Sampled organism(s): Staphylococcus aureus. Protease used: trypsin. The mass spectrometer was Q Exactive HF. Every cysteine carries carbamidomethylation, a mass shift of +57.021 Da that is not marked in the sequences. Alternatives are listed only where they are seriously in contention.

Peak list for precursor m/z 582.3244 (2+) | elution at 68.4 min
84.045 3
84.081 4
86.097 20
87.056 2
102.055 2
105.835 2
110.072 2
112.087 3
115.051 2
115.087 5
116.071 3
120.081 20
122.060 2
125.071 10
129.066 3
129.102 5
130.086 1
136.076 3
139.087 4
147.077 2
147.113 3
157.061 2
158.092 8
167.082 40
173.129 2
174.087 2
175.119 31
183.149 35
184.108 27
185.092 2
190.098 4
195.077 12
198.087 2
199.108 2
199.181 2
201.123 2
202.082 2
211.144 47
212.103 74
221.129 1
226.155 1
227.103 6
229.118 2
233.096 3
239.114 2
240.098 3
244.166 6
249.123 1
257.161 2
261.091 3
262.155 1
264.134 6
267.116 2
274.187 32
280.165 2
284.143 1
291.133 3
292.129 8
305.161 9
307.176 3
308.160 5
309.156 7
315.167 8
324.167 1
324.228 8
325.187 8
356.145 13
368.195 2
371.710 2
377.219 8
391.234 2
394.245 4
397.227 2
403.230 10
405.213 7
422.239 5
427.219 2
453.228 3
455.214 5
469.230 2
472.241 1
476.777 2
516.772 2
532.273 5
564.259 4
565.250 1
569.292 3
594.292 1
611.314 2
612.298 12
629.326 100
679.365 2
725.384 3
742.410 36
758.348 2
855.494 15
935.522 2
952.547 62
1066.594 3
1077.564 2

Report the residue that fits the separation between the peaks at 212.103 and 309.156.
Measured gap 97.053 versus residue mass 97.053: a match to proline (P).

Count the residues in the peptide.
The peptide is 10 residues long.

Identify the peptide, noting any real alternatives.
PNPLLPEEVR (99%)

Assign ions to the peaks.
175.119 (y1), 274.187 (y2), 403.230 (y3), 532.273 (y4), 629.326 (y5), 315.167 (y5++), 742.410 (y6), 371.710 (y6++), 855.494 (y7), 952.547 (y8), 476.777 (y8++), 1066.594 (y9), 212.103 (b2), 309.156 (b3), 422.239 (b4), 158.092 (y1-NH3), 257.161 (y2-NH3), 611.314 (y5-H2O), 612.298 (y5-NH3), 725.384 (y6-NH3), 935.522 (y8-NH3), 195.077 (b2-NH3), 292.129 (b3-NH3), 405.213 (b4-NH3), 184.108 (a2), 394.245 (a4), 183.149 (internal PL-CO), 199.108 (internal PE-CO), 201.123 (internal EV-CO), 211.144 (internal PL), 227.103 (internal PE), 229.118 (internal EV), 324.228 (internal PLL), 325.187 (internal NPL), 356.145 (internal PEE), 455.214 (internal PEEV), 469.230 (internal LPEE), 679.365 (internal PLLPEE), 84.045 (imm E-H2O), 86.097 (imm L/I), 87.056 (imm N), 102.055 (imm E), 112.087 (imm R-NH3)

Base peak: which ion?
The peak at m/z 629.326 belongs to y5, i.e. the last 5 residues (PEEVR), charge 1+.